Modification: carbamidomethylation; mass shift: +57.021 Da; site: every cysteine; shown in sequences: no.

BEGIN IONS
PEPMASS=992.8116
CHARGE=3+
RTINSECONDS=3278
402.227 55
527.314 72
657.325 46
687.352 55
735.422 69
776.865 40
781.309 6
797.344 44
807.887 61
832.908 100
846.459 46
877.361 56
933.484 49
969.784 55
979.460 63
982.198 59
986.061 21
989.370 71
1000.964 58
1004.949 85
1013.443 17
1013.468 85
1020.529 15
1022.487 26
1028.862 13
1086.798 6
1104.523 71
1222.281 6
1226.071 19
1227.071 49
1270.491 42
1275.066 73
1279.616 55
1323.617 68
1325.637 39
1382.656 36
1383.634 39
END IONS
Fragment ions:
  402.227 y4
  846.459 y8
  933.484 y9
  1020.529 y10
  1325.637 y23²⁺
  1382.656 y24²⁺
  527.314 b5
  832.908 b14²⁺
  1022.487 b17²⁺
  1323.617 b23²⁺
  1013.468 b17-H2O²⁺
  1279.616 b22-NH3²⁺
First choice: VINLSPFENKEETYEYSSPYAIAPSK (confidence 0.90)
Molecular formula: C136H202N30O45
Matched intensity: 37%
Bonds covered: 9 of 25
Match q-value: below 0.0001
Stretches of unproven order: V1-I2, L4-S5, P6-Y14, E15-Y16, P19-I22, P24-K26

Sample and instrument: Sample conditions: organism: Macaca fascicularis; material: sperm. enzyme=trypsin. The experiment used timsTOF Pro as its mass spectrometer.